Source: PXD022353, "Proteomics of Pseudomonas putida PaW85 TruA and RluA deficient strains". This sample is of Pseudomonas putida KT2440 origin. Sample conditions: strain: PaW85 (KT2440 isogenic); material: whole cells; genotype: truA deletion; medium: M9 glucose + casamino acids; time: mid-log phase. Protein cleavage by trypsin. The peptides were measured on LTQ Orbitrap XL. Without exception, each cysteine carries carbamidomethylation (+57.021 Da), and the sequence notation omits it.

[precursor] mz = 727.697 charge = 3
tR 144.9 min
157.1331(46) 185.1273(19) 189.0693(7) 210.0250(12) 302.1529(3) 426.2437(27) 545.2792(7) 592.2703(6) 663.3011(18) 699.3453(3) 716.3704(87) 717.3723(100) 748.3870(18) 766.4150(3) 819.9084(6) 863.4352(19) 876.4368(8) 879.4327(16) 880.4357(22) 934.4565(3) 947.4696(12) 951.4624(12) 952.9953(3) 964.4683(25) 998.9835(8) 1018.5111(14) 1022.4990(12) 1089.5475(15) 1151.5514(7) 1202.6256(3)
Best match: AIETQCYLLAAAQGGAHPGPR, 99%
PTMs: only the fixed ones | Calculated monoisotopic mass: 2180.0797 Da | Share of listed intensity explained: 34% | Protein: Carbon-nitrogen hydrolase family protein (PP_0939, Q88PB1) | Protein positions: 200-220
Interpreted peaks:
y4	426.24
y8	748.39
y9	876.44
y10	947.47
y11	1018.51
y12	1089.55
y12^2	545.28
y13	1202.63
y16^2	819.91
y18^2	934.46
y19^2	998.98
b2	185.13
a2	157.13